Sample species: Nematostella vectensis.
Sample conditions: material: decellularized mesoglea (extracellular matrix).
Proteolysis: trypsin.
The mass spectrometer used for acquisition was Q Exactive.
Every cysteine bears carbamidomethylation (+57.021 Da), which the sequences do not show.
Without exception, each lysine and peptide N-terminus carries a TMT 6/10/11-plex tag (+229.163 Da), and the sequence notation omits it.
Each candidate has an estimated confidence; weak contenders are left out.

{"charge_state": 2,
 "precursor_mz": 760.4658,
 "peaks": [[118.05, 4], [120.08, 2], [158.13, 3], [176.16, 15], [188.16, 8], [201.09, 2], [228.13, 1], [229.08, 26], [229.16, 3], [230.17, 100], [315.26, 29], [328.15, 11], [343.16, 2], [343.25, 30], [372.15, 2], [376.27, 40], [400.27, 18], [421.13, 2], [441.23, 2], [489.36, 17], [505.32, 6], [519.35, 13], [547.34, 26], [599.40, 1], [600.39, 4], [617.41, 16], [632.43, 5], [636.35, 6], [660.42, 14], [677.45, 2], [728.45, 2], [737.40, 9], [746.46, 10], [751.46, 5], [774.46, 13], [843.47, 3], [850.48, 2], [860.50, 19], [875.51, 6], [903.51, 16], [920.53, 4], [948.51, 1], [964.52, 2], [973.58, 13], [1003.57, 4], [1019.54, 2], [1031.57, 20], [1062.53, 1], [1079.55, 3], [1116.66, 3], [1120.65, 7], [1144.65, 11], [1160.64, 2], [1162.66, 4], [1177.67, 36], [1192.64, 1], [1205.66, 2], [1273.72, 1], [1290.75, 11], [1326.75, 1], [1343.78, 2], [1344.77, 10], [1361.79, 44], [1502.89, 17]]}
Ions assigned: 376.27 [y1 +K] | 489.36 [y2 +L] | 617.41 [y3 +Q] | 746.46 [y4 +E] | 860.50 [y5 +N] | 973.58 [y6 +L] | 1120.65 [y7 +F] | 1177.67 [y8 +G] | 343.25 [b1 +I] | 400.27 [b2 +G] | 547.34 [b3 +F] | 660.42 [b4 +L] | 774.46 [b5 +N] | 903.51 [b6 +E] | 1031.57 [b7 +Q] | 1144.65 [b8 +L] | 599.40 [y3-18] | 600.39 [y3-17] | 728.45 [y4-18] | 843.47 [y5-17] | 1160.64 [y8-17] | 315.26 [a1] | 519.35 [a3] | 632.43 [a4] | 875.51 [a6] | 1003.57 [a7] | 1116.66 [a8] | 751.46 [precursor-18^2] | 228.13 [LN internal] | 372.15 [NEQ internal] | 120.08 [imm. F] | 230.17 [cleaved tag]
Proposed peptide: IGFLNEQLK 99%
Monoisotopic mass: 1518.9176 Da
Mass error: -0.3 ppm
Matched intensity: 70%
Bonds covered: 8 of 8
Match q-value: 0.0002
Protein's organism: Nematostella vectensis
Residues the ladder does not order: none